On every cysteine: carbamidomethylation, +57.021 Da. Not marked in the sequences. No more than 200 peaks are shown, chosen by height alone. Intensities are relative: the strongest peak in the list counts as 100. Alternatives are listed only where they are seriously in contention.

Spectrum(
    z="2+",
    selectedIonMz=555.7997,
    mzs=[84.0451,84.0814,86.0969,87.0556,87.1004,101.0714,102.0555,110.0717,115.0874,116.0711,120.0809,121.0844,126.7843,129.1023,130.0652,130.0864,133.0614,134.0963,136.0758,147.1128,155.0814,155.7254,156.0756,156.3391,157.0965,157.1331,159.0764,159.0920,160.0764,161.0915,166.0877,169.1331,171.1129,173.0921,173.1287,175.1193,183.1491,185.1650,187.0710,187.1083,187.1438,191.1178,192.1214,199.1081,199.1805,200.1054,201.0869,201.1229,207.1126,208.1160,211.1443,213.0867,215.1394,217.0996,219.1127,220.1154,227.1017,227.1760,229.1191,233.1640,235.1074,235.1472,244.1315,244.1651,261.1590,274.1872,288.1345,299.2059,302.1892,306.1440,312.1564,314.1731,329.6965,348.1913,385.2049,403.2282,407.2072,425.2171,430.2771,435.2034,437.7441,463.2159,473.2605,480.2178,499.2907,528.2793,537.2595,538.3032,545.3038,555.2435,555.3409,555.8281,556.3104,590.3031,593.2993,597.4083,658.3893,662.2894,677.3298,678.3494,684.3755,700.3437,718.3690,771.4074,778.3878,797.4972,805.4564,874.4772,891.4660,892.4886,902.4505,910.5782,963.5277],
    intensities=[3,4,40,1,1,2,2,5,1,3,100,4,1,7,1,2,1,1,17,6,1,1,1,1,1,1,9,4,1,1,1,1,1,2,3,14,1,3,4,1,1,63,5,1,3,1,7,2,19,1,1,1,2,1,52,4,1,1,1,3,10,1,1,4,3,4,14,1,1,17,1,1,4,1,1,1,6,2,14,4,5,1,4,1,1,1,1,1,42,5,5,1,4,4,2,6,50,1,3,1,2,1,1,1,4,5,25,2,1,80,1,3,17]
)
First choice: FASFIDK(fo)VR
Probability correct: 90%
Other possibilities: -
Modifications: formylation on K7
Molecular formula: C52H79N13O14
Mass error: -1.9 ppm
Order not shown by the fragments: none
Matched peaks: immonium L/I at 86.0969, immonium L/I 13C at 87.1004, immonium F at 120.0809, immonium F 13C at 121.0844, int(AS) at 159.0764, y1 at 175.1193, a2 at 191.1178, a2 13C at 192.1214, int(ID-28) at 201.1229, int(SF-28) at 207.1126, int(SF-28) 13C at 208.1160, b2 at 219.1127, b2 13C at 220.1154, int(ID) at 229.1191, int(FI-28) at 233.1640, int(SF) at 235.1074, int(FI) at 261.1590, y2 at 274.1872, b3-18 at 288.1345, b3 at 306.1440, y5^2+ at 329.6965, int(SFI) at 348.1913, int(IDK(fo)) at 385.2049, y6^2+ at 403.2282, y3 at 430.2771, b4-18 at 435.2034, y7-18^2+ at 437.7441, int(SFID) at 463.2159, y8-18^2+ at 473.2605, y4-17 at 528.2793, y4 at 545.3038, y5 at 658.3893, y6 at 805.4564, y7-18 at 874.4772, y7 at 892.4886, y8 at 963.5277

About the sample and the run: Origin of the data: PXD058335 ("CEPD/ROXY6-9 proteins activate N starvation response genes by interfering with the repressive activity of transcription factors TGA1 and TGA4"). Organism of origin: Arabidopsis thaliana. Conditions of this sample: strain: Col-0; material: root; treatment: biotin 150 µM, 1 h; extract: streptavidin pull-down of biotinylated proteins. Proteolytic enzyme: trypsin. Spectrometer: Q Exactive HF. Fragment peaks have been charge-reduced to 1+ wherever their charge could be determined.